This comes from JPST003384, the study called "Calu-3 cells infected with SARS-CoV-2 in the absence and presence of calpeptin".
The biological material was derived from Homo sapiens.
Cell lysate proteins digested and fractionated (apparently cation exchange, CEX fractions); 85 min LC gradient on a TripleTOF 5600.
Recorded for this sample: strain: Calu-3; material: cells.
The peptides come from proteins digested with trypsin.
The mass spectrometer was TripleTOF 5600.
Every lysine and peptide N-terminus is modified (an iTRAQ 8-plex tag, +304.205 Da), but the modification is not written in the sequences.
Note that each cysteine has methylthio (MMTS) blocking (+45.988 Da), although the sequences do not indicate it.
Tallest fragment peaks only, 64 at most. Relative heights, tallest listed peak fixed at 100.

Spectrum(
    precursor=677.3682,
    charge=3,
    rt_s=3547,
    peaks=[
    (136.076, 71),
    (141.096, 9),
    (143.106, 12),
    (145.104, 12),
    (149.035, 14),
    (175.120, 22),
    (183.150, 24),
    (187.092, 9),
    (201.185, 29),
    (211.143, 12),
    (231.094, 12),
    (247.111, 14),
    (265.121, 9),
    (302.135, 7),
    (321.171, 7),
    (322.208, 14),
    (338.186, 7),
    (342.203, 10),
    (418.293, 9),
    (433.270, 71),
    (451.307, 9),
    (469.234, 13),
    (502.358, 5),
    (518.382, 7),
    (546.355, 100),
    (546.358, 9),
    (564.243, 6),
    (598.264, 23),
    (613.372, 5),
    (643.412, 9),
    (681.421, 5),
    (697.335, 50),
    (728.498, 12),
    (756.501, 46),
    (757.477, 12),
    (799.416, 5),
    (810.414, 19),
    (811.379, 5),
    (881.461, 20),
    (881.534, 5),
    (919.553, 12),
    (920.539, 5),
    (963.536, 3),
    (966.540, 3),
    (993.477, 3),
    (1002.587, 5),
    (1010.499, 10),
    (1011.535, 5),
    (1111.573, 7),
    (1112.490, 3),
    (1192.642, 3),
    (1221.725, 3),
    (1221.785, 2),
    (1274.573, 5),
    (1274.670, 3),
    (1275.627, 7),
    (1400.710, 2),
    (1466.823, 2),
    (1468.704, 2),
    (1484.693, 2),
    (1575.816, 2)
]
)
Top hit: QLPIYTEAIVEMYR - 99%
Modified residues: only the fixed ones; Mass error: -1.6 ppm; Explained intensity: 68%; Bond coverage: 12 of 13; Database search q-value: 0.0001
Peak labels:
  136.076 immonium Y
  175.120 y(1)
  183.150 LP-28 internal
  211.143 LP internal
  247.111 YT-18 internal
  265.121 YT internal
  302.135 TEA internal
  338.186 y(2)
  342.203 IVE internal
  433.270 b(1)
  546.355 b(2)
  598.264 y(4)
  643.412 b(3)
  697.335 y(5)
  728.498 a(4)
  756.501 b(4)
  799.416 y(13)^2
  810.414 y(6)
  881.461 y(7)
  919.553 b(5)
  993.477 y(8)-17
  1002.587 b(6)-18
  1010.499 y(8)